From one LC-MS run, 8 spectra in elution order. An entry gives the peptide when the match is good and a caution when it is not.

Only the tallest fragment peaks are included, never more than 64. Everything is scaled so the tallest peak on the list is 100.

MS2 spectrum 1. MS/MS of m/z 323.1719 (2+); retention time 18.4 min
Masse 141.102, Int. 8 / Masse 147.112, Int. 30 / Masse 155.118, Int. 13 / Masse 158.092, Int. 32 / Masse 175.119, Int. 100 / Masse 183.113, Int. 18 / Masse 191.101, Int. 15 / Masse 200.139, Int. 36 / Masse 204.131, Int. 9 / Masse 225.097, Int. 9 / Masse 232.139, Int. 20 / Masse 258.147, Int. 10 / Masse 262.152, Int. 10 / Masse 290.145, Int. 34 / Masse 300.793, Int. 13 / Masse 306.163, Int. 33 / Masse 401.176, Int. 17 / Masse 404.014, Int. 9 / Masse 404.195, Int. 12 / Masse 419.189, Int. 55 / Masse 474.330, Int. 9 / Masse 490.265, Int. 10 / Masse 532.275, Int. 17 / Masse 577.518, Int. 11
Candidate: unassigned

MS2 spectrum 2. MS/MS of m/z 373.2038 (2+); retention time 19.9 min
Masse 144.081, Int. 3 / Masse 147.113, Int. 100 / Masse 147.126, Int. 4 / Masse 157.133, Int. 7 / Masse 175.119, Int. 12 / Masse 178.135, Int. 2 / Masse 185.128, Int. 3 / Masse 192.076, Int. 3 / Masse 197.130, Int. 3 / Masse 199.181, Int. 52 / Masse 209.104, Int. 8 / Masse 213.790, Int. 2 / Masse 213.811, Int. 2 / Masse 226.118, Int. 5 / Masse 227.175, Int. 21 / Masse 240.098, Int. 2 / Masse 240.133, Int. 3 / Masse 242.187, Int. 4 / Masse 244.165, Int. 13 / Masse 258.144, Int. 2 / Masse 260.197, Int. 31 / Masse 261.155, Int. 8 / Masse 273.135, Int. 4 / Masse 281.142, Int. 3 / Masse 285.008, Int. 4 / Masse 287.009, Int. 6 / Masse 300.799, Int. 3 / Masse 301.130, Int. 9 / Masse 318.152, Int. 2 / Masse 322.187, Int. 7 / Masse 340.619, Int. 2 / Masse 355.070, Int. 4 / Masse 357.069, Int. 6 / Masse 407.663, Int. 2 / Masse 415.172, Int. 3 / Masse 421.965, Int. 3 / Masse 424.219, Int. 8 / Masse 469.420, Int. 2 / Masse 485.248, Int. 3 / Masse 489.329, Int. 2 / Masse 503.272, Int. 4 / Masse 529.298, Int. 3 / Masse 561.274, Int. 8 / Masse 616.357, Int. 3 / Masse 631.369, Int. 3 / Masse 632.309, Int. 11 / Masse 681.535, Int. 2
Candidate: no confident match

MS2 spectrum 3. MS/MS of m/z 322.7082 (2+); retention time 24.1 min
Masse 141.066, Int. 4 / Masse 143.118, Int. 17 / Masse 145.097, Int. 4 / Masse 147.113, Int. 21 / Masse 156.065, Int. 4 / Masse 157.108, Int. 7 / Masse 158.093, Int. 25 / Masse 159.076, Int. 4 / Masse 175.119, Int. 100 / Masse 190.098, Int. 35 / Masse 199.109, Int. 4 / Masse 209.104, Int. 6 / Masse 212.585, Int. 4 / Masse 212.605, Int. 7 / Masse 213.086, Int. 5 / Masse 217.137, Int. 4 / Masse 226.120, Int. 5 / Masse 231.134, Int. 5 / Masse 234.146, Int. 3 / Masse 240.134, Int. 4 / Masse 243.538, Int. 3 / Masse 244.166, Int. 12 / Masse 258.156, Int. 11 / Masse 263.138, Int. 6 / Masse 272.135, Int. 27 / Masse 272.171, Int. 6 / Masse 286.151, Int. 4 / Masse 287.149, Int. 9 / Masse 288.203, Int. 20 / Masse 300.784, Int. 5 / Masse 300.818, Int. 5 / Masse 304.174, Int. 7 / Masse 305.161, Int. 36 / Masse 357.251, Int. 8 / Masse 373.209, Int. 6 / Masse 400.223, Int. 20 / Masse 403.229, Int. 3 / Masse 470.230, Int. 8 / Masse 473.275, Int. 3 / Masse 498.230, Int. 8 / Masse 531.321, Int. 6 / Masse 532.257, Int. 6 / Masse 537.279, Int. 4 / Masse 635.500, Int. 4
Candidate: not identified

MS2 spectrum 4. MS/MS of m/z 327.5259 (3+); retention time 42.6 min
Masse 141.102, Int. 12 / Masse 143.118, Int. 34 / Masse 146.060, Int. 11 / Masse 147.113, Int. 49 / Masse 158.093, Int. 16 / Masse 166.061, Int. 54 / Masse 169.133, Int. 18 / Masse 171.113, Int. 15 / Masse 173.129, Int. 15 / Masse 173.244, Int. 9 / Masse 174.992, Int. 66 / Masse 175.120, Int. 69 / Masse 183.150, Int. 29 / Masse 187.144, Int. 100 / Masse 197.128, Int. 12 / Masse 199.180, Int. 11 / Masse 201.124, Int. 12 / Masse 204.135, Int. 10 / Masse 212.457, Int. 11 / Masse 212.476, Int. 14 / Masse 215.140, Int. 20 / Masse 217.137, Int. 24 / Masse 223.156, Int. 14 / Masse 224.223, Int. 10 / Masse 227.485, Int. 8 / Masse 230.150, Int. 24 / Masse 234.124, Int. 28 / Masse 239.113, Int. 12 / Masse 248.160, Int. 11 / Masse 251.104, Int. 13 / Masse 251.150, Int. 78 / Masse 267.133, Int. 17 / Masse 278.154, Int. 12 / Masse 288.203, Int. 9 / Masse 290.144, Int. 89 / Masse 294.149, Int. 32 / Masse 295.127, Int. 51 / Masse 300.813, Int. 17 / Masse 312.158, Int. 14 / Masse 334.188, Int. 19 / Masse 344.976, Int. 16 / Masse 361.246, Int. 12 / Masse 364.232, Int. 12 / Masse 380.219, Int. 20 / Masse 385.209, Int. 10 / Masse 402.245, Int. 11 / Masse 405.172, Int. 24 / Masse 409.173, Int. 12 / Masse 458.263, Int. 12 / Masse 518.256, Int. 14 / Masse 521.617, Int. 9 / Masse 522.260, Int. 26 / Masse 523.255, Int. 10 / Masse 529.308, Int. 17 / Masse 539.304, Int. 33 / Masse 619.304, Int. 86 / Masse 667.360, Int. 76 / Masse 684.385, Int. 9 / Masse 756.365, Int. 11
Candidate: VTLGAHNIR
Estimated confidence: 95%
Fragment matches:
175.12: y1 +R
288.20: y2 +I
402.25: y3 +N
539.30: y4 +H
667.36: y6 +GA
334.19: y6 2+
201.12: b2 +VT
158.09: y1-NH3
173.13: a2

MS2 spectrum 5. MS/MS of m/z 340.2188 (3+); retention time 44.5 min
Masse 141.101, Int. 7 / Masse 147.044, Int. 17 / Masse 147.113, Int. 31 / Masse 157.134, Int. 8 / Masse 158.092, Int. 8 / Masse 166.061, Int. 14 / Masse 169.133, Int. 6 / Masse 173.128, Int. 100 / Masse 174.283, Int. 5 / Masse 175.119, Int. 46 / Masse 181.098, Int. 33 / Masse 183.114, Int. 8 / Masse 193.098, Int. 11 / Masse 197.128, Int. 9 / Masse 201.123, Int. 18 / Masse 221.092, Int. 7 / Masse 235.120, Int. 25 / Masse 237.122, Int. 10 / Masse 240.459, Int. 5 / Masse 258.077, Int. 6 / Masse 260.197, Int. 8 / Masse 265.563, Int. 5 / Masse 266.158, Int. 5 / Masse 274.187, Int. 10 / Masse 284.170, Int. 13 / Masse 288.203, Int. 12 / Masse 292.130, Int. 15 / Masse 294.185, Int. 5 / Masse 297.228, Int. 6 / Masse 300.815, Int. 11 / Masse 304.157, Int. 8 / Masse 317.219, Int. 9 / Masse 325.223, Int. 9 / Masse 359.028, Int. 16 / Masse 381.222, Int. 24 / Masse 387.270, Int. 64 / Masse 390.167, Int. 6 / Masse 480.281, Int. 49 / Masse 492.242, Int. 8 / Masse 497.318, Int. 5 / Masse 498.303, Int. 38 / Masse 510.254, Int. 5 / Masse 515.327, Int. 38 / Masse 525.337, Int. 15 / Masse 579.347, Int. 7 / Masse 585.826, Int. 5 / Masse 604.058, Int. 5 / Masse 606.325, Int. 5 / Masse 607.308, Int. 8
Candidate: SLKPVLPHK
Estimated confidence: 70%
Fragment matches:
147.11: y1 +K
284.17: y2 +H
381.22: y3 +P
201.12: b2 +SL
525.34: b5 +KPV
266.16: y2-H2O
183.11: b2-H2O
173.13: a2
325.22: int(KPV)

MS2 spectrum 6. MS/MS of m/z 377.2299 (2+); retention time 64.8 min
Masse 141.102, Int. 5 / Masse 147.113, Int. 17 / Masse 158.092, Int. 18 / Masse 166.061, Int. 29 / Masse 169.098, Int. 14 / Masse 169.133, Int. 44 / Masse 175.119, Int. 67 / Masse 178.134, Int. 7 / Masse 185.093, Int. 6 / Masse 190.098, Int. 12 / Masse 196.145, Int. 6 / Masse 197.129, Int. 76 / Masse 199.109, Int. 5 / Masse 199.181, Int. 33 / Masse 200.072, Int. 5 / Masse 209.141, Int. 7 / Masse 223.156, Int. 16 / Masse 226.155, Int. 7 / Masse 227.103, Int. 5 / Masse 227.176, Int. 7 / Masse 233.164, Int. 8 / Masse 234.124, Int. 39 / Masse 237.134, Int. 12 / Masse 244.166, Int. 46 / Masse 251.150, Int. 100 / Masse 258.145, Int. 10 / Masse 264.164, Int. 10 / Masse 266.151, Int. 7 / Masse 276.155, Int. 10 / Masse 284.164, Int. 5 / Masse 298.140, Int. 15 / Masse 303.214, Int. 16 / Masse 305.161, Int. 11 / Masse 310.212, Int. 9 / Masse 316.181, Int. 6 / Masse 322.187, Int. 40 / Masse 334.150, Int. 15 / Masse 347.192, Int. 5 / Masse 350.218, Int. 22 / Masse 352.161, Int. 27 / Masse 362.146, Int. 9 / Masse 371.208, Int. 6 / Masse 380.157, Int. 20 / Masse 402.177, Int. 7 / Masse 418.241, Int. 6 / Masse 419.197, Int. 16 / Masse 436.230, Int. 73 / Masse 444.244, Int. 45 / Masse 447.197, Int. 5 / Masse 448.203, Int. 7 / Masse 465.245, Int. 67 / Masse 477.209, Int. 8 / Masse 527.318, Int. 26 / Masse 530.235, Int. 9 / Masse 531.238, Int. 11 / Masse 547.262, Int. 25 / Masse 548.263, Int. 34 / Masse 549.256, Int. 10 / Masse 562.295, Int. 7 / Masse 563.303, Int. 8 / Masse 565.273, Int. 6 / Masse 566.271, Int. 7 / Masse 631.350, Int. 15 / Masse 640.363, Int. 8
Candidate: LVPAEPK
Estimated confidence: 50%
Fragment matches:
147.11: y1 +K
244.17: y2 +P
444.24: y4 +AE
640.36: y6 +VP
310.21: b3 +LVP
226.16: y2-H2O
Probably co-isolated: LHVDPENFR/3 at m/z 376.19, with y1 175.12, b2 251.15, y2 322.19, b3 350.22, y3 436.23, b4 465.25, b5 562.30, y4 565.27

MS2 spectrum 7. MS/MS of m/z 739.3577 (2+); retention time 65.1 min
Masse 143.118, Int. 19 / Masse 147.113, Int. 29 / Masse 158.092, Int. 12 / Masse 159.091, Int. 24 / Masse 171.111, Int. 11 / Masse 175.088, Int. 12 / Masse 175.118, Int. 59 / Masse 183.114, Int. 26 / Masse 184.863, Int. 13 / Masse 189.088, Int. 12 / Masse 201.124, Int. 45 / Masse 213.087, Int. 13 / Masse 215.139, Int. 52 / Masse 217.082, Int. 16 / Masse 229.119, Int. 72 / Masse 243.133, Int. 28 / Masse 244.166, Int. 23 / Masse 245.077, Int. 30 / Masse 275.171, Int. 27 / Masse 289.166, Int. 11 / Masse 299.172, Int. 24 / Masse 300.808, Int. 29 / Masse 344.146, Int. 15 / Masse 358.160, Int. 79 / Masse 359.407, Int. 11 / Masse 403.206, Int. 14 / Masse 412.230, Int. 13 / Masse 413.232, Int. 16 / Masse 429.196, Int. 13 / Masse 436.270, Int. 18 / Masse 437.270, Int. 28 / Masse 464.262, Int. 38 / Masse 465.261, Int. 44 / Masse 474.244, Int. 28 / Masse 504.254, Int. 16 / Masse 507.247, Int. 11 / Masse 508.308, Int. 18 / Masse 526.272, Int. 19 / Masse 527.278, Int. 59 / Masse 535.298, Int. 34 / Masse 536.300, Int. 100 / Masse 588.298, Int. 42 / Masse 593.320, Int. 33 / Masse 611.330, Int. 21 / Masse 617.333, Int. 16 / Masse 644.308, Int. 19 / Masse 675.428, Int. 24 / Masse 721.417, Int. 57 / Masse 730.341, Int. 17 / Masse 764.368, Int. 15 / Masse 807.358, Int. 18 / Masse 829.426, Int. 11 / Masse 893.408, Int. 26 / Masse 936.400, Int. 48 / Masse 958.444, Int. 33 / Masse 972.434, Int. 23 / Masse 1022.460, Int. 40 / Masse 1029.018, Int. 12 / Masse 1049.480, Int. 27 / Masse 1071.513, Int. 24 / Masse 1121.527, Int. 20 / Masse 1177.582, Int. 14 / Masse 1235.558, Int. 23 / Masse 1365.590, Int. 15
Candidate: not identified
Part of the spectrum fits: IDEVEEM[+15.9949]LTNNR/2 at m/z 739.84, with y1 175.12, b2 229.12, b3 358.16, y3 403.21, y4 504.25, y5 617.33, y6 764.37, y8 1022.46, y9 1121.53, y11 1365.59

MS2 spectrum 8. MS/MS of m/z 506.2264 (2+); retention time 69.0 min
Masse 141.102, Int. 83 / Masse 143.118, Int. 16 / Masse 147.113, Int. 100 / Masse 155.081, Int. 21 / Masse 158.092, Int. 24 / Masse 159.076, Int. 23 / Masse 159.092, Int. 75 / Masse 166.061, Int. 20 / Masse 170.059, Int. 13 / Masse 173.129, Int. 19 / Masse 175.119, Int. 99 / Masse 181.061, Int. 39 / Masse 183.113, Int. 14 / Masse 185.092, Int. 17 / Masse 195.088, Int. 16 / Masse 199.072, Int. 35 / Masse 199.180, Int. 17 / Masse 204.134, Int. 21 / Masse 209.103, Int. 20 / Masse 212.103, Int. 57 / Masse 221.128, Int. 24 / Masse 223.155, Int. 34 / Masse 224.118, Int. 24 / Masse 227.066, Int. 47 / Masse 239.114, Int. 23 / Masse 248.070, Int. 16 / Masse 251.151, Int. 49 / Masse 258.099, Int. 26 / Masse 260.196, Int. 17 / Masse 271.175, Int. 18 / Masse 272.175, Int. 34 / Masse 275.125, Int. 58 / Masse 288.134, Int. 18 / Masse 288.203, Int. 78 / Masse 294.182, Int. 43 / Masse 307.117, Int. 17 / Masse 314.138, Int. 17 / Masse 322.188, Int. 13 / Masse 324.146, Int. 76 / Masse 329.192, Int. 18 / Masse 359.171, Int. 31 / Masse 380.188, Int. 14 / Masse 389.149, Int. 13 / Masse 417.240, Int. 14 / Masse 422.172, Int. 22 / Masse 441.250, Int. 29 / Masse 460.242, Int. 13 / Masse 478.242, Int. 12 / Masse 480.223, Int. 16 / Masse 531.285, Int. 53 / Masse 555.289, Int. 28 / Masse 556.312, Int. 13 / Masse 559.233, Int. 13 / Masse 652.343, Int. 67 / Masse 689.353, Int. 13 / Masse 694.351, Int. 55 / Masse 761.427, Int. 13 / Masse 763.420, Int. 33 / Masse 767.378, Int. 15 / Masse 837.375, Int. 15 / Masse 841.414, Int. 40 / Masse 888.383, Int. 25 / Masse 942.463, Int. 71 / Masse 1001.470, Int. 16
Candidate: EDDPNFFK
Estimated confidence: 95%
Fragment matches:
147.11: y1 +K
294.18: y2 +F
441.25: y3 +F
555.29: y4 +N
652.34: y5 +P
767.38: y6 +D
227.07: b2-H2O

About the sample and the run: Species of origin: Rattus norvegicus. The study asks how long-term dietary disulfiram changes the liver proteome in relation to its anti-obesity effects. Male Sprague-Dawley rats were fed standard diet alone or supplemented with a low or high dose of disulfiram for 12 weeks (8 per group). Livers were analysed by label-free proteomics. Liver homogenized in sodium deoxycholate buffer, reduced/alkylated (TCEP, chloroacetamide), trypsin digested, SDB-RPS StageTip cleanup; nanoLC C18 120 min gradient, Q Exactive HF-X DDA top20 HCD positive mode; MaxQuant LFQ. The sample: strain: Sprague-Dawley; material: liver; treatment: disulfiram; dose: 100 mg/kg body weight; medium: standard diet; time: 12 weeks. Protease for the digest: trypsin. Fragmentation used: HCD.